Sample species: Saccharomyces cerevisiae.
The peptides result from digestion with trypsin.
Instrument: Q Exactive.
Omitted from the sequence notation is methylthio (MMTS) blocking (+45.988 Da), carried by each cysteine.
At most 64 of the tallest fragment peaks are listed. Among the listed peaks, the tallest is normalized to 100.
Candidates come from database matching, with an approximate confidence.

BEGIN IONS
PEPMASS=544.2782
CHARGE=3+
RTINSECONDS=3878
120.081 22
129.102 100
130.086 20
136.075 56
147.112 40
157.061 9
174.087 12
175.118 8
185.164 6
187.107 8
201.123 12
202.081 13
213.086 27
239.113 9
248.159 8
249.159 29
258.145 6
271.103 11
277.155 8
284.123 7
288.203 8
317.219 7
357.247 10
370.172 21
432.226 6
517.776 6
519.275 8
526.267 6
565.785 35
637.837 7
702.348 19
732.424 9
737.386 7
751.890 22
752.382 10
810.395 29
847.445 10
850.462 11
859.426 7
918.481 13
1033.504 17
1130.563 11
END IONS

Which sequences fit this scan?
NSSVIPDAN(deam)GGLKETK
Conf.: 98%

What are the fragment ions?
147.11 = y1 | 248.16 = y2 | 732.42 = y7 | 847.45 = y8 | 918.48 = y9 | 1033.50 = y10 | 1130.56 = y11 | 565.79 = y11++ | 202.08 = b2 | 129.10 = y1-H2O | 130.09 = y1-NH3 | 271.10 = b3-H2O | 370.17 = b4-H2O | 174.09 = a2 | 284.12 = int PDA

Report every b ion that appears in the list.
b2.

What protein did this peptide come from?
rDNA transcriptional regulator POL5 (POL5, P39985), residues 262 to 277.